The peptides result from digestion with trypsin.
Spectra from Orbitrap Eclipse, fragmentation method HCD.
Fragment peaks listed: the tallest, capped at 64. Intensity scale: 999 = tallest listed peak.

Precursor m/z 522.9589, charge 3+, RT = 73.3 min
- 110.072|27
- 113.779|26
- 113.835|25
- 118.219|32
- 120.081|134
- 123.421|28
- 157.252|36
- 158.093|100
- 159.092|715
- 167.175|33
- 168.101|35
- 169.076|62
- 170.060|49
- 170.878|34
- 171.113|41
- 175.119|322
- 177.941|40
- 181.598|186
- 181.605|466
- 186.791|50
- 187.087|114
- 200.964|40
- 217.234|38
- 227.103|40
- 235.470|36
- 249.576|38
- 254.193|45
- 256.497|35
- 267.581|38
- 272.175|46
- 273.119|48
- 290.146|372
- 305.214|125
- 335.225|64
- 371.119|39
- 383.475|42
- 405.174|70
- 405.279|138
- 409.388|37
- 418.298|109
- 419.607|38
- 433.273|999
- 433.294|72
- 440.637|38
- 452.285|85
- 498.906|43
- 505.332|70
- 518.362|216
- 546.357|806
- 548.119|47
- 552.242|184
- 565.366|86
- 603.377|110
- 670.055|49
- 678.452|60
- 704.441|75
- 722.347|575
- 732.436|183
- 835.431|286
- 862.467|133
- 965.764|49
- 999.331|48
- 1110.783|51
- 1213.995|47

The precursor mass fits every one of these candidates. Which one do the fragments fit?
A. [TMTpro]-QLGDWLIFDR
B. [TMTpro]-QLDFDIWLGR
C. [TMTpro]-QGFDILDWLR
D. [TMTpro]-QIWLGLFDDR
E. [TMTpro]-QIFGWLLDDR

Answer: D
Totals of matched b and y ions: 5 for A, 3 for B, 2 for C, 9 for D and 5 for E.

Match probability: 99%
Peak annotations:
175.119 y1 +R
290.146 y2 +D
405.174 y3 +D
552.242 y4 +F
722.347 y6 +GL
835.431 y7 +L
433.273 b1 +[TMTpro]-Q
546.357 b2 +I
732.436 b3 +W
158.093 y1-17
273.119 y2-17
405.279 a1
518.362 a2
704.441 a3
171.113 internal-LG
120.081 Imm-F
159.092 Imm-W
305.214 intact tag